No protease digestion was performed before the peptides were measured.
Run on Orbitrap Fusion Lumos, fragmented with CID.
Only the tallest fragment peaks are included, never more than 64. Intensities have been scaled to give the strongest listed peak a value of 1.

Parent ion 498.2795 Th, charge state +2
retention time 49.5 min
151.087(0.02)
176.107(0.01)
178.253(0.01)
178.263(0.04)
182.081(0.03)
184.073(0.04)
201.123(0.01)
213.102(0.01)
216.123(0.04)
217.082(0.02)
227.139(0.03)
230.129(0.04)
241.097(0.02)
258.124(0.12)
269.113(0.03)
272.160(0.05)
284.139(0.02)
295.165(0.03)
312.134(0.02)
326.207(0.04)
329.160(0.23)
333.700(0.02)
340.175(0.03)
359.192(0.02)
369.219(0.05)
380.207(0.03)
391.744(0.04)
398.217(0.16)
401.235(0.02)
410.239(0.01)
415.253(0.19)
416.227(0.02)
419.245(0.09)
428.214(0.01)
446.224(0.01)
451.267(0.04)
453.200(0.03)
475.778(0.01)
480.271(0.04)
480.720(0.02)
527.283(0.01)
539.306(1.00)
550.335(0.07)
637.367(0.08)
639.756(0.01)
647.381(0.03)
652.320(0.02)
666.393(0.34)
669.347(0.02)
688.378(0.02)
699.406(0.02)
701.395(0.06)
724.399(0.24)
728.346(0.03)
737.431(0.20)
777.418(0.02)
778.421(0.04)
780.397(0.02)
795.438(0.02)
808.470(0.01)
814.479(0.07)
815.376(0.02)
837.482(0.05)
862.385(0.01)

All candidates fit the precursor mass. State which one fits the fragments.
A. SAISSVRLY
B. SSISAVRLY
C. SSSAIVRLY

SAISSVRLY, candidate A.

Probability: 99%
Peak assignments:
* 182.081 = y1
* 295.165 = y2
* 451.267 = y3
* 550.335 = y4
* 637.367 = y5
* 724.399 = y6
* 837.482 = y7
* 419.245 = y7(2+)
* 272.160 = b3
* 359.192 = b4
* 446.224 = b5
* 701.395 = b7
* 814.479 = b8
* 410.239 = y7-H2O(2+)
* 428.214 = b5-H2O
* 527.283 = b6-H2O